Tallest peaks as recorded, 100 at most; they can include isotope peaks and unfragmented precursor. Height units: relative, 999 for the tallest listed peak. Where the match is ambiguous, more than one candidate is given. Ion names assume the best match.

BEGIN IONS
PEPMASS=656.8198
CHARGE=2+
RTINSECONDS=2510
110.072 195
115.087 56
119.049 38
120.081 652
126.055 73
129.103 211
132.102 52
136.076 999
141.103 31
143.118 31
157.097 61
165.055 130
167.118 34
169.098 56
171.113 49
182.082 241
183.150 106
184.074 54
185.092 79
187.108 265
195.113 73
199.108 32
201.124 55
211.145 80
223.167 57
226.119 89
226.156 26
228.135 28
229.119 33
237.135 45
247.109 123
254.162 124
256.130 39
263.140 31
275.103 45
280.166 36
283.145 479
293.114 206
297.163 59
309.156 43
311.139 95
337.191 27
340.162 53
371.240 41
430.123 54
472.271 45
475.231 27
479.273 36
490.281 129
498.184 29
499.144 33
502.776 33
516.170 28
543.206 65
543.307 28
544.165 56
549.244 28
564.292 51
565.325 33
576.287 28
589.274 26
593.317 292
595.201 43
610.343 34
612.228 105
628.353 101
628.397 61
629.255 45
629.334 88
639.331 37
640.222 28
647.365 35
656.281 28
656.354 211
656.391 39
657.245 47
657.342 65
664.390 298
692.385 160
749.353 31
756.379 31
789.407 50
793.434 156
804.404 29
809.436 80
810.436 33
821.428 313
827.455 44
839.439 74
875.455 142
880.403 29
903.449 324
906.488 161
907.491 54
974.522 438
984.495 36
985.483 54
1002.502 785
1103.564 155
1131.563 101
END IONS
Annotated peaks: [(120.08, "imm(F)"), (136.08, "imm(Y)"), (182.08, "y1"), (283.15, "a2"), (293.11, "y2-H2O"), (311.14, "b2"), (340.16, "internal PQN"), (479.27, "internal PRPQ"), (564.29, "b4"), (593.32, "internal PRPQN"), (692.39, "internal PRPQNV"), (749.35, "y6"), (789.41, "b6"), (875.46, "a7"), (903.45, "b7"), (984.50, "b8-H2O"), (985.48, "b8-NH3"), (1103.56, "a9"), (1131.56, "b9")]
What it could be:
  FYPRPQNVEY [0.99]
PTMs: none
Elemental formula: C62H85N15O17
Calculated mass: 1311.6248 Da
Share of listed intensity explained: 38%
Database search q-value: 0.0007

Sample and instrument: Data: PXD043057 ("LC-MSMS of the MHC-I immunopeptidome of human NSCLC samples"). This sample is of Homo sapiens origin. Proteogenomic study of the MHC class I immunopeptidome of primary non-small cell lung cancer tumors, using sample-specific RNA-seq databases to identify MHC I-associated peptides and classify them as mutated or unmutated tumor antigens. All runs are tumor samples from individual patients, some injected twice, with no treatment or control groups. Sample details: material: lung tumor tissue; clinical group: non-small cell lung carcinoma; extract: MHC class I immunoprecipitation (W6/32), eluted peptides. No protease digestion was performed before the peptides were measured. Run on orbitrap.